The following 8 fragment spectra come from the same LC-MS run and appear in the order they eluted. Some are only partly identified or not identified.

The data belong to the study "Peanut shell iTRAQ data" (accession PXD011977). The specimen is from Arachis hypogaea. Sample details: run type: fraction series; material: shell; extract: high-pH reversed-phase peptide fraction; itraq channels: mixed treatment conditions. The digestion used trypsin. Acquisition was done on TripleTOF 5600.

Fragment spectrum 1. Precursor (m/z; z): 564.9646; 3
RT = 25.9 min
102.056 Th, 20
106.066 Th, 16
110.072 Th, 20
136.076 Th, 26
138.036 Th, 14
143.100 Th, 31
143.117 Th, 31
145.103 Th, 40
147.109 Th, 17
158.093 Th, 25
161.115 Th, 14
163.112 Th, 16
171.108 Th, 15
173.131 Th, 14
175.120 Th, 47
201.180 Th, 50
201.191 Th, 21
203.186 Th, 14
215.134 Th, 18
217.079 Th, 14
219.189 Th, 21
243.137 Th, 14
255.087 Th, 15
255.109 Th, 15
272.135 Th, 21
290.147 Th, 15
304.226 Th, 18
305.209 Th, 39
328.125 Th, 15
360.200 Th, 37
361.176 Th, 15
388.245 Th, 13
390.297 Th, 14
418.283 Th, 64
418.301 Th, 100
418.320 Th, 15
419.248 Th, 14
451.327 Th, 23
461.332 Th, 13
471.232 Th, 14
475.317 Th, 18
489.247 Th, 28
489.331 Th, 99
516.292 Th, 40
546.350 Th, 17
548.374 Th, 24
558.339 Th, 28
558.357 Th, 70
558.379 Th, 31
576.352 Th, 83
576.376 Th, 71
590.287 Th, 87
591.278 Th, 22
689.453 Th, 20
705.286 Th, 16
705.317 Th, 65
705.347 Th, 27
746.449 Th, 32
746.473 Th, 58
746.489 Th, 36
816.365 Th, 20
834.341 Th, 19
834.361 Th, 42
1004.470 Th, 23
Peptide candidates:
1) [+304.2054]-LASIGLEN[+0.9840]TEANR | 98%
Modifications: an iTRAQ 8-plex tag on the N-terminus and deamidation on N8
Chemical formula: C64[13C]7H121N20[15N]O26
Measured neutral mass: 1691.872 Da
Order not shown by the fragments: A11-N12
Fragment ions: 102.056 is immonium E | 158.093 is y1-NH3 | 175.120 is y1 | 217.079 is int. N[+0.9840]T | 243.137 is int. LE | 272.135 is y2-NH3 | 305.209 is whole tag | 360.200 is y3 | 390.297 is a1 | 418.301 is b1 | 461.332 is a2 | 471.232 is y4-H2O | 489.247 is y4 | 489.331 is b2 | 548.374 is a3 | 558.357 is b3-H2O | 576.376 is b3 | 590.287 is y5 | 689.453 is b4 | 705.317 is y6 | 746.473 is b5 | 816.365 is y7-H2O | 834.361 is y7 | 1004.470 is y9

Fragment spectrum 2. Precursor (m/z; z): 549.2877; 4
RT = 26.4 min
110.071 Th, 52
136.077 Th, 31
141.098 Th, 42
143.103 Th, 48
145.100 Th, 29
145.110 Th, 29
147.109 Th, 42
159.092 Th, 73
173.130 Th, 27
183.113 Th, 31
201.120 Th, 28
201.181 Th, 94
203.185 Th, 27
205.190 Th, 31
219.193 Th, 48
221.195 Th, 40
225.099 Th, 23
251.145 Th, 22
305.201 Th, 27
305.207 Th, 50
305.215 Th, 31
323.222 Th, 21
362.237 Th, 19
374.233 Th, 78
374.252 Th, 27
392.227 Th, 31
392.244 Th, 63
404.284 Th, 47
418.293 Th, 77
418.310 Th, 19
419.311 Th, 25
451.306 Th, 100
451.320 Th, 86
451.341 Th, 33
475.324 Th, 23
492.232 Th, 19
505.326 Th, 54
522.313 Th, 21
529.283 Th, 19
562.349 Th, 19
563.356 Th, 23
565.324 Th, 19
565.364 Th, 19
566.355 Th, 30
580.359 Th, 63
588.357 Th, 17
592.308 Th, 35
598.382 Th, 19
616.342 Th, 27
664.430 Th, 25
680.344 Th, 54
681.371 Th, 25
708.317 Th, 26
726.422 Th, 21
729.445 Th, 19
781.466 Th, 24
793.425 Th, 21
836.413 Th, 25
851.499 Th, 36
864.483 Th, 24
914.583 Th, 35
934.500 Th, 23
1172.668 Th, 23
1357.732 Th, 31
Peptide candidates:
1) [+304.2054]-SLTN[+0.9840]DWEEHLNVK[+304.2054] | 65%
2) [+304.2054]-SLTNDWEEHLNVK[+304.2054] selected as M+1 | 30%
Measured neutral mass: 2193.122 Da
Fragment ions, assuming the first: 110.071 is immonium H | 159.092 is immonium W | 305.215 is whole tag | 392.244 is b1 | 451.320 is y1 | 505.326 is b2 | 522.313 is y6^2+ | 588.357 is b3-H2O | 664.430 is y3 | 836.413 is b5 | 914.583 is y5 | 1172.668 is y7

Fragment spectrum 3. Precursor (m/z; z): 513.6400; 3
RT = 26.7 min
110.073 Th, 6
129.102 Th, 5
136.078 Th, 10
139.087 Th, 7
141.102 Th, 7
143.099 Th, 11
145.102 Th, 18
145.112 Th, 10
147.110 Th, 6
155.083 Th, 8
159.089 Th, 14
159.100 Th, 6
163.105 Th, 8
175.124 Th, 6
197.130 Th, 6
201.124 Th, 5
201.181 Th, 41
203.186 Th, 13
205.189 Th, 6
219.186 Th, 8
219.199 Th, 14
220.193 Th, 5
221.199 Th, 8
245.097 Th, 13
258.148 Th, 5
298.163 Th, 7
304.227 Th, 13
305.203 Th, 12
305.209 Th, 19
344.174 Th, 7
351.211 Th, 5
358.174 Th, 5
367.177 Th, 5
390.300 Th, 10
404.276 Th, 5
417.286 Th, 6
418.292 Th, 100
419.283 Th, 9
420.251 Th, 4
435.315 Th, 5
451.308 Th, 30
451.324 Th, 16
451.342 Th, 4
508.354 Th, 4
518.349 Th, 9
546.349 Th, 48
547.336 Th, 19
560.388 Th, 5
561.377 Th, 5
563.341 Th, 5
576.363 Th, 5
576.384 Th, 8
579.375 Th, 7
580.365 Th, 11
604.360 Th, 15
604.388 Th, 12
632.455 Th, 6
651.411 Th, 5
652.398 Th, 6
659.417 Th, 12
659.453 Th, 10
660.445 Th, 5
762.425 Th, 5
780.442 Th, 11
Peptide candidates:
1) [+304.2054]-LQLVEAEK[+304.2054] selected as M+1 | 85%
Modifications: an iTRAQ 8-plex tag on the N-terminus and an iTRAQ 8-plex tag on K8
Chemical formula: C55[13C]14H120N16[15N]2O20
Measured neutral mass: 1537.898 Da (M+1 peak)
Order not shown by the fragments: none
Fragment ions: 390.300 is a1 | 418.292 is b1 | 451.324 is y1 | 518.349 is a2 | 546.349 is b2 | 563.341 is y2-NH3 | 580.365 is y2 | 651.411 is y3 | 659.453 is b3 | 660.445 is b3 iso1 | 762.425 is y4-H2O | 780.442 is y4

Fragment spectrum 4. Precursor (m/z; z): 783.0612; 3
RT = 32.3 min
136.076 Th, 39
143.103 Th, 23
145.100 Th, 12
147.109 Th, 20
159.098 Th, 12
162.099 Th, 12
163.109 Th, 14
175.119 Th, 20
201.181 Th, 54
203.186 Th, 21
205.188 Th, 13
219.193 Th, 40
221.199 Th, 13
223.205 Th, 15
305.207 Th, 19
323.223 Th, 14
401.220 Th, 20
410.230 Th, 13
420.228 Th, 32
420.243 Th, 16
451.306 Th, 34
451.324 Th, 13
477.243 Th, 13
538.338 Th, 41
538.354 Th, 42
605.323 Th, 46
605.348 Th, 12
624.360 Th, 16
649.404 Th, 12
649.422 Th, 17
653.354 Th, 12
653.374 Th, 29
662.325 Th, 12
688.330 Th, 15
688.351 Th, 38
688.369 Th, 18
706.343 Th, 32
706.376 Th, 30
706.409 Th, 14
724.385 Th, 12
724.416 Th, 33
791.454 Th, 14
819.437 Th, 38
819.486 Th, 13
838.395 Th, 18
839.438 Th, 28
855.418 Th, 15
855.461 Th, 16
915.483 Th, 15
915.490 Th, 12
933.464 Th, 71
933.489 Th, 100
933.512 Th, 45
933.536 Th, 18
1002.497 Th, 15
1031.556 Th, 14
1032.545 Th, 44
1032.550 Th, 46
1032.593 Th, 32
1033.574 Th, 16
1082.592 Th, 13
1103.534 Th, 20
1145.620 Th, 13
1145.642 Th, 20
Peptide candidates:
1) [+304.2054]-YGVC[+57.0215]AINYMASYPTK[+304.2054] selected as M+1 | 60%
Measured neutral mass: 2346.162 Da (M+1 peak)
Fragment ions: 136.076 is immonium Y | 451.324 is y1 | 624.360 is b3 | 649.422 is y3 | 855.418 is b5 | 1082.592 is b7

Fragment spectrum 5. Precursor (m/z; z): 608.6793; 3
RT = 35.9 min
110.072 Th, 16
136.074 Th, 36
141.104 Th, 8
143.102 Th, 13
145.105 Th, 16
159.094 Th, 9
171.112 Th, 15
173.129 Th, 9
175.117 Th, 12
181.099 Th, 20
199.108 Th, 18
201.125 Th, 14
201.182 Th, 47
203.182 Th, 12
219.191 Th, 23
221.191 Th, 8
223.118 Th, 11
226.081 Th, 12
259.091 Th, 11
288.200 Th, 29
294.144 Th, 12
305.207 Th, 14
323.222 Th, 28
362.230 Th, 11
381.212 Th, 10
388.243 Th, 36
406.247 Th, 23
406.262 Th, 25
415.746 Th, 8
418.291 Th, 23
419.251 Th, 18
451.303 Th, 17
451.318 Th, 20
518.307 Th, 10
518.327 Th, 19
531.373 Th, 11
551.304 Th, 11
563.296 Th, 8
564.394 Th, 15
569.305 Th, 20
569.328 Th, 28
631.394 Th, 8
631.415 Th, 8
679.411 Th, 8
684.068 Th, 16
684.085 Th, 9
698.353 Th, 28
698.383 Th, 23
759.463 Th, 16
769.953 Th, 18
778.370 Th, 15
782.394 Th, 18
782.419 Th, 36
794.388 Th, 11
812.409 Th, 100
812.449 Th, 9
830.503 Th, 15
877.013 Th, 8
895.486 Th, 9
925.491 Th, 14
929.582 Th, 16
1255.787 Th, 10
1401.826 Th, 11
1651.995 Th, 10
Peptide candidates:
1) [+304.2054]-NVLQAVIPN[+0.9840]APNLR | 50%
2) [+304.2054]-NVLQAVIPNAPN[+0.9840]LR | 45%
Measured neutral mass: 1823.016 Da
Fragment ions, assuming the first: 175.117 is y1 | 288.200 is y2 | 305.207 is whole tag | 419.251 is b1 | 518.327 is b2 | 631.415 is b3 | 759.463 is b4 | 782.419 is y7 | 830.503 is b5 | 895.486 is y8 | 929.582 is b6

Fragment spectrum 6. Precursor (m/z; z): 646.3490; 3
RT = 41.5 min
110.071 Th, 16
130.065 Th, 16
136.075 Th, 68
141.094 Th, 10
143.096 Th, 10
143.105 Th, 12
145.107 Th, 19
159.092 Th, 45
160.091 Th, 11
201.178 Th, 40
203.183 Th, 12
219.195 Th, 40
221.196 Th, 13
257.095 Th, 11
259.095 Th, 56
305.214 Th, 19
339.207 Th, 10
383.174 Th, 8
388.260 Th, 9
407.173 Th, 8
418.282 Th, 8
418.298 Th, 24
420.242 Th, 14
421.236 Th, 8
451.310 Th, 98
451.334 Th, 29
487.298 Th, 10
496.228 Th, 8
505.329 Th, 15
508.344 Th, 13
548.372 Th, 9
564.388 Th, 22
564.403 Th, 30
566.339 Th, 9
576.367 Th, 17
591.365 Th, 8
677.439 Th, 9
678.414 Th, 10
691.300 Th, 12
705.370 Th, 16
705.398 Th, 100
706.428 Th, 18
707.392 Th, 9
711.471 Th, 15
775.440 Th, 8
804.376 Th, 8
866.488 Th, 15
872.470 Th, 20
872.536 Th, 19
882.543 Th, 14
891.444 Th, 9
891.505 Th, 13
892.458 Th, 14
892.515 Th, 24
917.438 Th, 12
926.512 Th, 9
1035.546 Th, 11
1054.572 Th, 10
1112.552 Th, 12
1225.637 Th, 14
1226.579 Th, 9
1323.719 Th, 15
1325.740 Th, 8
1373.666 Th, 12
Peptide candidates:
1) [+304.2054]-LSAEWYGNFLK[+304.2054] selected as M+1 | 80%
Measured neutral mass: 1936.025 Da (M+1 peak)
Fragment ions: 136.075 is immonium Y | 159.092 is immonium W | 305.214 is whole tag | 407.173 is int. WYG | 418.298 is b1 | 451.310 is y1 | 505.329 is b2 | 548.372 is a3 | 564.403 is y2 | 576.367 is b3 | 705.398 is b4 | 707.392 is y9-H2O^2+ | 711.471 is y3 | 882.543 is y5 | 891.505 is b5 | 892.515 is b5 iso1 | 1054.572 is b6 | 1225.637 is b8

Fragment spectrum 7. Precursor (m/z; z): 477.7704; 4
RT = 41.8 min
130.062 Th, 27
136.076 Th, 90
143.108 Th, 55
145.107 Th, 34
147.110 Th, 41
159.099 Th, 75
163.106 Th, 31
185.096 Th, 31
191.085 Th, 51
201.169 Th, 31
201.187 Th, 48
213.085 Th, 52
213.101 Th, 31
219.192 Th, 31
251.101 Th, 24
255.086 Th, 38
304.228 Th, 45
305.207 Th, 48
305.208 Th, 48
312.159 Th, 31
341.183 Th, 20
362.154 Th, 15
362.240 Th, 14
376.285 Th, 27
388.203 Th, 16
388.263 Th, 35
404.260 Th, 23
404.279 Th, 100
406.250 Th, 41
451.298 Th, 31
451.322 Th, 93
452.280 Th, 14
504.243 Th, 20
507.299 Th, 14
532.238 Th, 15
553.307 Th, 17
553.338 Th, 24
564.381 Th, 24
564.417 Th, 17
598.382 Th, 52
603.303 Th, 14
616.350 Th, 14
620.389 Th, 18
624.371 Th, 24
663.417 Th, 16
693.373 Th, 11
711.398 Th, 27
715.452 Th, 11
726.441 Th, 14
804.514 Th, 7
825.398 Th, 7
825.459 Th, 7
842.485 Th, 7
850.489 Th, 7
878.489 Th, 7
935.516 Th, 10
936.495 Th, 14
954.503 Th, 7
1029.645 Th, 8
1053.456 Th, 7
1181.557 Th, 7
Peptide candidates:
1) [+304.2054]-VPDVYGVFQFK[+304.2054] selected as M+1 | 99%
Modifications: an iTRAQ 8-plex tag on the N-terminus and an iTRAQ 8-plex tag on K11
Chemical formula: C78[13C]14H139N19[15N]2O22
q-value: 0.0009
Measured neutral mass: 1907.052 Da (M+1 peak)
Order not shown by the fragments: P2-D3, V7-F8
Fragment ions: 136.076 is immonium Y | 305.208 is whole tag | 312.159 is int. PDV | 376.285 is a1 | 404.279 is b1 | 451.322 is y1 | 532.238 is int. PDVYG | 598.382 is y2 | 616.350 is b3 | 715.452 is b4 | 726.441 is y3 | 850.489 is a5 | 878.489 is b5 | 935.516 is b6

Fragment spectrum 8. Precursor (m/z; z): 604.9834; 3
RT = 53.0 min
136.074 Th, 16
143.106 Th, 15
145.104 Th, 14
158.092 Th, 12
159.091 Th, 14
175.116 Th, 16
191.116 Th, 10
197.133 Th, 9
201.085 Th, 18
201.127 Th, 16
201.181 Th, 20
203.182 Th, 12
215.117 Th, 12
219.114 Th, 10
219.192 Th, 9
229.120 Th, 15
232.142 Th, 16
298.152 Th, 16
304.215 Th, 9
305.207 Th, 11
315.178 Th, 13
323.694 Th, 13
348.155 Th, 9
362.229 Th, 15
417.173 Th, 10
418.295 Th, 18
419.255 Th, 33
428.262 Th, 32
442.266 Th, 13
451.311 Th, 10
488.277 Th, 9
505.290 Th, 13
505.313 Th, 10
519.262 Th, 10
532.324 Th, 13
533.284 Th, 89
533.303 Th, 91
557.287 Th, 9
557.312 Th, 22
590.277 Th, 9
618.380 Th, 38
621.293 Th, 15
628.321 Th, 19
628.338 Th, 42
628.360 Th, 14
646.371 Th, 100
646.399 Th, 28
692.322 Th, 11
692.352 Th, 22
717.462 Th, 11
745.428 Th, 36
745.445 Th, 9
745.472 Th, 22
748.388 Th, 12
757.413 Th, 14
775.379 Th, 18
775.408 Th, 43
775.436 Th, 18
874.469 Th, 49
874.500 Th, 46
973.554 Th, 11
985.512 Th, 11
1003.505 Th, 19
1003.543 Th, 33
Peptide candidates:
1) [+304.2054]-GGNLVEVFAELM[+15.9949]GR selected as M+1 | 99%
Modifications: an iTRAQ 8-plex tag on the N-terminus and oxidation on M12
Chemical formula: C72[13C]7H130N21[15N]O24S
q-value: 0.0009
Measured neutral mass: 1811.928 Da (M+1 peak)
Order not shown by the fragments: E10-M12
Fragment ions: 158.092 is y1-NH3 | 175.116 is y1 | 215.117 is y2-NH3 | 232.142 is y2 | 305.207 is whole tag | 315.178 is y3-CH4SO | 348.155 is int. FAE | 362.229 is b1 | 419.255 is b2 | 428.262 is y4-CH4SO | 505.313 is a3 | 533.303 is b3 | 618.380 is a4 | 621.293 is y5 | 628.338 is y6-CH4SO | 628.360 is b4-H2O | 646.371 is b4 | 692.352 is y6 | 745.445 is b5 | 775.408 is y7-CH4SO | 874.469 is y8-CH4SO | 874.500 is b6 | 973.554 is b7 | 1003.505 is y9-CH4SO